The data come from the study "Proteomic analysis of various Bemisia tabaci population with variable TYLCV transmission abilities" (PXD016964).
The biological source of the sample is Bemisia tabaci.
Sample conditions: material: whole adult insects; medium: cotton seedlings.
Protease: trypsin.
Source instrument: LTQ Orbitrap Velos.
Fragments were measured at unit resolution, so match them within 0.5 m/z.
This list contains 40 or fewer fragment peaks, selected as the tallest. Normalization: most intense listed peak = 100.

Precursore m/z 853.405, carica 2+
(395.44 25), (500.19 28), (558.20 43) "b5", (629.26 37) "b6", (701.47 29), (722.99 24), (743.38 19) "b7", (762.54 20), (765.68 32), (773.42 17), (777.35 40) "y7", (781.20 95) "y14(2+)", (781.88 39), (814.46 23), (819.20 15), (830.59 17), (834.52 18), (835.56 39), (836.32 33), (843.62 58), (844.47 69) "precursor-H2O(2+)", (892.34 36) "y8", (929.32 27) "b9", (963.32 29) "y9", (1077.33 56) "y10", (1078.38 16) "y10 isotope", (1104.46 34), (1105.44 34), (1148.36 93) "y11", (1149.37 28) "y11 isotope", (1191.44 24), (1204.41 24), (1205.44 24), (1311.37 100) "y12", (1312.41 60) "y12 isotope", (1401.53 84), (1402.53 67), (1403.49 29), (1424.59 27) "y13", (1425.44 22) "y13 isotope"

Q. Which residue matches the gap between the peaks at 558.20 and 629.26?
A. Spacing 71.06 -> alanine (A), residue mass 71.04.

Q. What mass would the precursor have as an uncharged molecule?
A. 1704.795 Da = 2 × (m/z − 1.00728).

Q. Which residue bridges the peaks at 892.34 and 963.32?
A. The distance between the peaks is 70.98, which fits the residue mass of alanine (A), 71.04.

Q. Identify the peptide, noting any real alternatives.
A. SGHLYANADSVDELSK [99%]

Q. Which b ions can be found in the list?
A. b5, b6, b7 and b9.